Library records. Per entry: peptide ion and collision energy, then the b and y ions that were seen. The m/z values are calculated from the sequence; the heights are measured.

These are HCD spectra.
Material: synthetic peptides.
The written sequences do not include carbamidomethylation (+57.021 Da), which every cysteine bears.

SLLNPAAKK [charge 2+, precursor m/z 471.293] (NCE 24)
147.113 77 y1
201.123 615 b2
314.207 154 b3
371.235 384 y7^2
427.777 77 y8^2
428.250 77 b4
514.335 615 y5
628.378 615 y6
741.462 999 y7

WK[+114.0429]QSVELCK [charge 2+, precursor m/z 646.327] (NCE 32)
147.113 230 y1
307.143 669 y2
372.195 30 b5^2
420.228 340 y3
429.224 260 b2
549.270 320 y4
553.287 200 y8^2
557.283 240 b3
644.315 20 b4
648.339 190 y5
735.371 589 y6
743.383 70 b5
863.429 999 y7
872.426 120 b6
1105.567 290 y8
1145.541 30 b8

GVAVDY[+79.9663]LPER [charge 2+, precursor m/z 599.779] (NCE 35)
157.097 430 b2
175.119 150 y1
228.134 350 b3
304.162 20 y2
327.203 10 b4
401.214 310 y3
486.215 20 y7^2
514.298 130 y4
757.328 360 y5
872.355 999 y6
971.423 320 y7
1024.439 10 b9
1042.460 270 y8

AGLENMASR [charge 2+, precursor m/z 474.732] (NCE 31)
129.066 60 b2
175.119 130 y1
242.150 150 b3
262.151 150 y2
333.188 370 y3
371.193 30 b4
410.703 20 y7^2
464.229 290 y4
578.271 889 y5
707.314 999 y6
820.398 140 y7
877.420 200 y8

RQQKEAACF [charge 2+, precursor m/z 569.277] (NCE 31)
166.086 107 y1
285.167 107 b2
326.117 892 y2
371.204 178 b6^2
397.154 71 y3
406.722 178 b7^2
413.226 357 b3
486.738 321 b8^2
541.320 250 b4
670.363 392 b5
741.400 428 b6
812.437 999 b7
972.468 36 b8

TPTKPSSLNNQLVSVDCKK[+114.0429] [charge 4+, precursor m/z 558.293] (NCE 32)
199.108 140 b2
261.156 150 y1
300.155 30 b3
382.192 40 y5^2
389.251 150 y2
406.729 70 b8^2
425.708 50 y6^2
428.250 70 b4
463.751 140 b9^2
475.242 30 y7^2
511.268 30 y12^3
520.772 320 b10^2
549.281 350 y3
584.801 599 b11^2
641.344 120 b12^2
664.308 589 y4
699.367 70 b7
763.377 190 y5
812.451 100 b8
850.409 999 y6
926.494 120 b9
949.477 300 y7
1040.537 80 b10
1168.596 60 b11

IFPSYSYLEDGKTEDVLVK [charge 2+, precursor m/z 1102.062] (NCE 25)
147.113 30 y1
246.181 40 y2
261.160 30 b2
359.265 40 y3
458.334 20 y4
879.943 30 y15^2
922.933 20 b16^2
971.986 999 y17^2
979.475 30 b17^2
988.567 70 y9
1045.520 100 y18^2
1100.530 30 b9
1103.594 20 y10
1232.637 90 y11
1345.721 70 y12
1508.784 30 y13
1595.816 80 y14
1745.791 20 b15
1758.880 20 y15
1845.912 30 y16
1942.964 40 y17

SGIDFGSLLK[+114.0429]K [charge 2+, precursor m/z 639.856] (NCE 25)
147.113 380 y1
258.145 190 b3
373.172 480 b4
389.251 180 y2
502.335 200 y3
511.287 210 y8^2
520.240 170 b5
567.830 260 y9^2
577.262 70 b6
596.340 90 y10^2
615.419 160 y4
702.451 230 y5
759.472 999 y6
777.378 80 b8
890.462 80 b9
906.541 589 y7
1021.568 919 y8
1132.600 190 b10

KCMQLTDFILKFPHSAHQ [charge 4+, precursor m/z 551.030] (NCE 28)
147.076 590 y1
274.620 91 b4^2
284.135 136 y2
331.162 91 b5^2
338.662 45 y6^2
355.526 91 y9^3
381.685 318 b6^2
393.221 136 y10^3
412.196 91 y7^2
420.173 91 b3
439.199 91 b7^2
476.243 227 y8^2
480.586 182 y12^3
512.733 91 b8^2
514.268 182 y13^3
532.785 999 y9^2
548.232 500 b4
551.963 45 y14^3
579.263 45 y5
587.306 91 b14^3
589.327 681 y10^2
661.316 454 b5
662.862 545 y11^2
676.316 409 y6
685.682 182 b17^3
691.673 227 y17^3
720.375 908 y12^2
762.364 136 b6
763.399 45 b12^2
770.899 454 y13^2
823.385 272 y7
827.441 45 y14^2
877.391 409 b7
891.470 45 y15^2
951.480 91 y8
1024.459 136 b8